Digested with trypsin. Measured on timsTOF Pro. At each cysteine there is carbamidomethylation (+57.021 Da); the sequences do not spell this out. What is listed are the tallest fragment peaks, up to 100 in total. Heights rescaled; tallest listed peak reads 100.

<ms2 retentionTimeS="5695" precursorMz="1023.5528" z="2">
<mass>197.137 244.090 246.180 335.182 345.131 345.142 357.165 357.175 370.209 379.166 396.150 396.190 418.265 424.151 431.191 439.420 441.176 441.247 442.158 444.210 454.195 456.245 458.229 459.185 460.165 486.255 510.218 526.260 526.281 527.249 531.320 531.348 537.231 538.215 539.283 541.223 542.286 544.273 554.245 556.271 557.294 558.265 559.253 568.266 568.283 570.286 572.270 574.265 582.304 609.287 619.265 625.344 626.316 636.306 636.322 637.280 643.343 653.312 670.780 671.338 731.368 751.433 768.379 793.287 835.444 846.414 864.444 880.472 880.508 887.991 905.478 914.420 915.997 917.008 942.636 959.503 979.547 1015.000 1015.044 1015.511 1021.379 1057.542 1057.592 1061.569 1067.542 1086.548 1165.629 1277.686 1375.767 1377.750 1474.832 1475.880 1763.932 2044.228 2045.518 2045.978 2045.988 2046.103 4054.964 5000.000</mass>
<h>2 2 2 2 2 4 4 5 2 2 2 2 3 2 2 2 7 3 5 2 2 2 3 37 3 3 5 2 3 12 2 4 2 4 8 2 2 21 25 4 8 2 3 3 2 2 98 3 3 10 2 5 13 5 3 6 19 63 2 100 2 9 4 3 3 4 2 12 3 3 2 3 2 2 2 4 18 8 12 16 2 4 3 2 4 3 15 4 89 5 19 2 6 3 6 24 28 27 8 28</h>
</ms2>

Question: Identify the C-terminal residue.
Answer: The residue is lysine (K).

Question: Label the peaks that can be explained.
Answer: 244.09 int. EN | 246.18 y2 | 345.14 b3 | 357.18 int. ENI | 418.27 y4 | 431.19 a4 | 441.18 b4-H2O | 442.16 b4-NH3 | 456.25 int. ENIV | 459.19 b4 | 531.35 y5 | 544.27 a5 | 572.27 b5 | 643.34 a6 | 671.34 b6 | 751.43 y7 | 768.38 b7 | 864.44 b8-NH3 | 880.47 y8 | 916.00 y16++ | 979.55 y9 | 1015.04 precursor-NH3++ | 1067.54 b9 | 1165.63 y10 | 1375.77 y12 | 1474.83 y13

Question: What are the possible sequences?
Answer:
- NTENIVPLWVEGYLTAVK (0.99)

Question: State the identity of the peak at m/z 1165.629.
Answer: m/z: 1165.629 | Ion: y10 | Description: the last 10 residues (WVEGYLTAVK), charge 1+

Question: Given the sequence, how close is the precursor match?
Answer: Calculated m/z 1023.5489 implies an error of +3.8 ppm.

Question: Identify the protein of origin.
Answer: C1q domain-containing protein (IZO911_LOCUS17350, A0A814GF97, Adineta steineri), residues 217 to 234.